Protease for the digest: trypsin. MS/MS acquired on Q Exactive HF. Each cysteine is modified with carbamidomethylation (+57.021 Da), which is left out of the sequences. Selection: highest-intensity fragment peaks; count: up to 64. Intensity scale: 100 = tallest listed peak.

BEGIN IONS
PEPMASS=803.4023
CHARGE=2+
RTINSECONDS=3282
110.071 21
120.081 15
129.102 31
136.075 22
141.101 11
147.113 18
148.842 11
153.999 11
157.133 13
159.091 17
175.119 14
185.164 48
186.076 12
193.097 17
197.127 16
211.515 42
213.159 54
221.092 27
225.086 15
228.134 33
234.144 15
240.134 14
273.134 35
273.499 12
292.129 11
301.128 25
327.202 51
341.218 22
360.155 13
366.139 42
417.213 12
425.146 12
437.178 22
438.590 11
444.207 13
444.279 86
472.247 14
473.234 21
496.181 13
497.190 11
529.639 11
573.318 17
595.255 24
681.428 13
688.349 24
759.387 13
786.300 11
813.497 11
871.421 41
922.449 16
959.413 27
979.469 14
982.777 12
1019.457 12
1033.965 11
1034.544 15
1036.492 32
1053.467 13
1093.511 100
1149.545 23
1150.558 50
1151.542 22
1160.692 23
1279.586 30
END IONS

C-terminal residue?
That is lysine (K).

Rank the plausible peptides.
VLNWGGGYADEPLSK - 99%

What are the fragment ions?
129.10: y1-H2O
136.08: imm. Y
147.11: y1
159.09: imm. W
185.16: a2
213.16: b2
234.14: y2
292.13: internal GYA
301.13: internal WGG
327.20: b3
444.28: y4
573.32: y5
688.35: y6
759.39: y7
922.45: y8
979.47: y9
1019.46: y10-NH3
1036.49: y10
1093.51: y11
1279.59: y12

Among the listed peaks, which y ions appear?
y1, y2, y4, y5, y6, y7, y8, y9, y10, y11 and y12.

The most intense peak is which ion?
The ion y11 gives the peak at m/z 1093.511; it corresponds to the last 11 residues (GGGYADEPLSK), charge 1+.

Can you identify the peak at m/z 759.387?
That's y7 at m/z 759.387, in other words the last 7 residues (ADEPLSK), charge 1+.